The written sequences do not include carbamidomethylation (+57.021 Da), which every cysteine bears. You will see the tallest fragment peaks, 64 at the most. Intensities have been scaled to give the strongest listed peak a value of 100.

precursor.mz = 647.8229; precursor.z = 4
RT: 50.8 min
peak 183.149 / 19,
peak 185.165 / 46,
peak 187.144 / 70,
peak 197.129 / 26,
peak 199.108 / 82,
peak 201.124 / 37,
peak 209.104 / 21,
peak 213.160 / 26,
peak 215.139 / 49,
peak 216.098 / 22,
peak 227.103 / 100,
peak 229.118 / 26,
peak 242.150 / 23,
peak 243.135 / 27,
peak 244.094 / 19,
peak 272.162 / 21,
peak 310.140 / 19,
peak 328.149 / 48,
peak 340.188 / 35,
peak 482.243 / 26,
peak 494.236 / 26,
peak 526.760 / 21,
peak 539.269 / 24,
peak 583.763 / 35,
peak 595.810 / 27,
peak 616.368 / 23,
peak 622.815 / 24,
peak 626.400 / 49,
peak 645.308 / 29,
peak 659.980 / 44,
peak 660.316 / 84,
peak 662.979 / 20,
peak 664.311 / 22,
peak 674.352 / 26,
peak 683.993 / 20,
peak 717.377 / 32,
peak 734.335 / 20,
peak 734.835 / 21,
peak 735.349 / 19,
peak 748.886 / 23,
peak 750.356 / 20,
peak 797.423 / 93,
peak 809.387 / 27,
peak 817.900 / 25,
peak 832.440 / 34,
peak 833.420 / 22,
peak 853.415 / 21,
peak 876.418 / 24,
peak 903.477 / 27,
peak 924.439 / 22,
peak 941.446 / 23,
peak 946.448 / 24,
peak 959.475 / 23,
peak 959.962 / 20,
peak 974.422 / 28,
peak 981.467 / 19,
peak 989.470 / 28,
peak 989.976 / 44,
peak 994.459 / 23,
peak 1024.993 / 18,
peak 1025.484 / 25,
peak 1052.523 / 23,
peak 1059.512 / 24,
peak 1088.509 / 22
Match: TPEIVAPESAHAAFDKAAHYFGMK
Assignment confidence: 90%
Calculated monoisotopic mass: 2587.2529 Da; Mass error: +3.7 ppm; Intensity explained: 26%; Bond coverage: 10 of 23; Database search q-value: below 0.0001; Source protein: Sphingosine-1-phosphate lyase 1 (Sgpl1, Q8R0X7); Position in protein: 232-255; Protein's organism: Mus musculus; Measured neutral mass: 2587.262 Da
What each peak is: 660.316 = y18 3+ 13C; 199.108 = b2; 328.149 = b3; 659.980 = y18 3+; 989.976 = y18 2+ 13C; 645.308 = y5; 989.470 = y18 2+; 482.243 = y4; 876.418 = y16 2+; 1052.523 = y9; 924.439 = y8; 853.415 = y7; 310.140 = b3-H2O; 1024.993 = y19 2+

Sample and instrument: Sample species: Mus musculus. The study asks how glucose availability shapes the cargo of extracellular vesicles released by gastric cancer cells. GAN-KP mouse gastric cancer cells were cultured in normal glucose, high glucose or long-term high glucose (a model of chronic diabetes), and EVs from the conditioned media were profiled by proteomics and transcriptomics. Recorded for this sample: strain: GAN-KP gastric cancer cells; material: extracellular vesicles from conditioned medium. The proteins were cleaved with trypsin. The measurements were made on Q Exactive.